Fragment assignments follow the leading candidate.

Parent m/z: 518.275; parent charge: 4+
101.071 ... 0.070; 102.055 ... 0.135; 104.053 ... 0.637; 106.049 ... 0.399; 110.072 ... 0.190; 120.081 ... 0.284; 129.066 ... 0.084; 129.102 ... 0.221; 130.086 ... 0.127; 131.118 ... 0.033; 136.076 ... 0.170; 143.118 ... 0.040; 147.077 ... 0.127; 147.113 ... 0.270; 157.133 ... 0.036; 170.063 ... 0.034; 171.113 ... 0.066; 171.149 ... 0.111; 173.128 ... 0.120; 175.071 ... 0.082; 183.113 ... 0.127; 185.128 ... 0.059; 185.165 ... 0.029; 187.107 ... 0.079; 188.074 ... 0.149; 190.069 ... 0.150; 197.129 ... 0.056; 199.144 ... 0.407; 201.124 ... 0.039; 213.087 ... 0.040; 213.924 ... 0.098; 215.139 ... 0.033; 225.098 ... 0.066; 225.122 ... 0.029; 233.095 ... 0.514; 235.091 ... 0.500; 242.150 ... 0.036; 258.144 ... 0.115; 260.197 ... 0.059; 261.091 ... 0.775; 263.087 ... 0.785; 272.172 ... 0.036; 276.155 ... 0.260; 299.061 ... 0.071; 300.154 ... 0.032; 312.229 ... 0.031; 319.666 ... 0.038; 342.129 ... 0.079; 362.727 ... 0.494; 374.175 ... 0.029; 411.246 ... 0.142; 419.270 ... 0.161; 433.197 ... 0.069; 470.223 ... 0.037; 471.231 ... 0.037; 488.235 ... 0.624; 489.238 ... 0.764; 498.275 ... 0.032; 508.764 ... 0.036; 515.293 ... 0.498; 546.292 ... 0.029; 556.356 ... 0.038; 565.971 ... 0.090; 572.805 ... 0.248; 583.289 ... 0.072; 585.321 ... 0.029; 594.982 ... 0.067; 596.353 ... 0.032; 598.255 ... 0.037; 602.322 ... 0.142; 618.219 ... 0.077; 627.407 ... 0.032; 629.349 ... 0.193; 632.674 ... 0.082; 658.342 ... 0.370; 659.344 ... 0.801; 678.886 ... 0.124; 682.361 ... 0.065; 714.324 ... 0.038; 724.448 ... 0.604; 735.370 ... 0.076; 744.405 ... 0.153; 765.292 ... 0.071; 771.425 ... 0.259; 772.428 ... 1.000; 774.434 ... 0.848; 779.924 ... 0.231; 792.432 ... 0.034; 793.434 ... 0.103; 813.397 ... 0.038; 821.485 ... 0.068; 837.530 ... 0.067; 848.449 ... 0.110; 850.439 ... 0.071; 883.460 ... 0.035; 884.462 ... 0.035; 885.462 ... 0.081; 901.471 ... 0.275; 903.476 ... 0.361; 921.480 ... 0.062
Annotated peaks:
- Imm-M, 104.053
- Imm-H, 110.072
- a2+, 147.077
- b2+, 175.071
- y2+, 272.172
- y9++, 515.293
- y15+++, 565.971
- y10++, 572.805
- b6+, 583.289
- y16+++, 594.982
- y11++, 629.349
- y17+++, 632.674
- y12++, 678.886
- b7+, 714.324
- y13++, 744.405
- y14++, 779.924
- b8+, 813.397
- y15++, 848.449
- y16-NH3++, 883.460
Best hit: SSLSHAMVIDSRNSSILPR
ID confidence: very high
Modifications: none; Elemental formula: C86H148N28O29S; Theoretical neutral mass: 2069.0688 Da; Share of listed intensity explained: 17%; Cleavages seen: 10 of 18; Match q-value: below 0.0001; Source protein: Sorting and assembly machinery component 50 homolog (Samm50, Q8BGH2); Taxon: Mus musculus; Neutral mass: 2069.071 Da

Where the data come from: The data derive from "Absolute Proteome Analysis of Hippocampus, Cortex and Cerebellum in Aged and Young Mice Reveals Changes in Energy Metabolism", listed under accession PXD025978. The sample was taken from Mus musculus. Conditions of this sample: strain: C57BL/10J; extract: SDS lysate, MED FASP LysC and trypsin digest. Proteins were proteolysed with trypsin. How were the spectra acquired? On Q Exactive HF, using HCD.